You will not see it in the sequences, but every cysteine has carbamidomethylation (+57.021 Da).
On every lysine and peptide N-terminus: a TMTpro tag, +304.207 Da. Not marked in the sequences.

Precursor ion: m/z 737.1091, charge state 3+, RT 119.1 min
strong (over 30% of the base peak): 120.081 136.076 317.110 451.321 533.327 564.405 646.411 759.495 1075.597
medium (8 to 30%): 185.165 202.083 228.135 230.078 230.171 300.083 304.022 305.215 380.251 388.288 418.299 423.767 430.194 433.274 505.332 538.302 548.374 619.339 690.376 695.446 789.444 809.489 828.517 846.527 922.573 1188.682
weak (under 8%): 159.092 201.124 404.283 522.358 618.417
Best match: LDILSNDLVINMLK
Confidence in the match: 99%
PTMs: only the fixed ones | Chemical formula: C87[13C]14H175N19[15N]4O28S | Monoisotopic mass: 2208.3049 Da | Mass error: +0.3 ppm | Source protein: Fructose-1,6-bisphosphatase 1 (Fbp1, P19112) | Protein positions: 74-87 | Species: Rattus norvegicus | Precursor neutral mass: 2208.305 Da
Annotation: 201.124 int. LS; 202.083 int. SN; 228.135 int. IN; 230.078 int. ND; 305.215 intact tag; 317.110 int. SND; 418.299 b1; 430.194 int. LSND; 451.321 y1; 505.332 a2; 533.327 b2; 564.405 y2; 618.417 a3; 646.411 b3; 695.446 y3; 759.495 b4; 809.489 y4; 828.517 b5-H2O; 846.527 b5; 922.573 y5; 1075.597 b7; 1188.682 b8

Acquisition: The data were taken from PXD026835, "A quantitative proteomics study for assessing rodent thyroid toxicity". Organism of origin: Rattus norvegicus. Sample conditions: strain: Wistar (RjHan:WI), male; material: liver; fraction: 1. Protein digestion was performed with trypsin. Fragmentation by HCD; spectra measured on Q Exactive HF.